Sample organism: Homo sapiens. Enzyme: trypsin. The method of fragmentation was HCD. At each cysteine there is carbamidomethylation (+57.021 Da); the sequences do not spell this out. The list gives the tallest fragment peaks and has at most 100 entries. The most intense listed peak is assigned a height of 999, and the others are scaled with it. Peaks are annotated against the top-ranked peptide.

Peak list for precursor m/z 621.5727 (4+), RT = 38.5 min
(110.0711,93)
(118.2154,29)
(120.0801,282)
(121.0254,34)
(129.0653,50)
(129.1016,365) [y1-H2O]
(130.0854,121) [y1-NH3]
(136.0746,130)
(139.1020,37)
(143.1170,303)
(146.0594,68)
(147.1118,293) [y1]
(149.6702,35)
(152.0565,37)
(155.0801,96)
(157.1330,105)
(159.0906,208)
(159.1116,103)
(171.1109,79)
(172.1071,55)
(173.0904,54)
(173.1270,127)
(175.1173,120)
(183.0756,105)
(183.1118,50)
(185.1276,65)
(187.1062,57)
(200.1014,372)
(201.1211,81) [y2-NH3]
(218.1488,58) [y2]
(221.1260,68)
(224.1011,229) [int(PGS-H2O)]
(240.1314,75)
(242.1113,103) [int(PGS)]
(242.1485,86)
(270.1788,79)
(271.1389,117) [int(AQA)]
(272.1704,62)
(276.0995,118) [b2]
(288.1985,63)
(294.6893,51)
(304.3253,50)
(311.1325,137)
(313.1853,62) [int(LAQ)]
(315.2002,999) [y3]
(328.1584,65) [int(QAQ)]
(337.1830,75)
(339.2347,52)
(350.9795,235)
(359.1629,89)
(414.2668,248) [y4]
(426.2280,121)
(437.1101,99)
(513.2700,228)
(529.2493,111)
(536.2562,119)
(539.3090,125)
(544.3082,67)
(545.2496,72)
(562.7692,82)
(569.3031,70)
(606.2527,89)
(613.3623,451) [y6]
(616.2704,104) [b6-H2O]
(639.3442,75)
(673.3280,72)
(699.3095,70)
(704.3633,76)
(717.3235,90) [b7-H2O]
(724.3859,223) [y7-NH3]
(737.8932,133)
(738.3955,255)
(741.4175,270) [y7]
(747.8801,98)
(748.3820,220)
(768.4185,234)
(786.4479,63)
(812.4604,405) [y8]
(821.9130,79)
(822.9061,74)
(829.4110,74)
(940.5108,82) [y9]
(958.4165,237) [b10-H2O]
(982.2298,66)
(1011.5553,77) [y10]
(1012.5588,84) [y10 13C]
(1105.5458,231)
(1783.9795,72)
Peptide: M(ox)QGSITTPGSIALAQAQAQAQVPAK (90%)
Molecular formula: C105H179N31O36S; Calculated monoisotopic mass: 2482.2850 Da; Precursor mass error: -9.4 ppm; Share of listed intensity explained: 41%; Protein match: CCR4-NOT transcription complex subunit 1 (CNOT1, A5YKK6); Position in protein: 1005-1029; Neutral mass: 2482.262 Da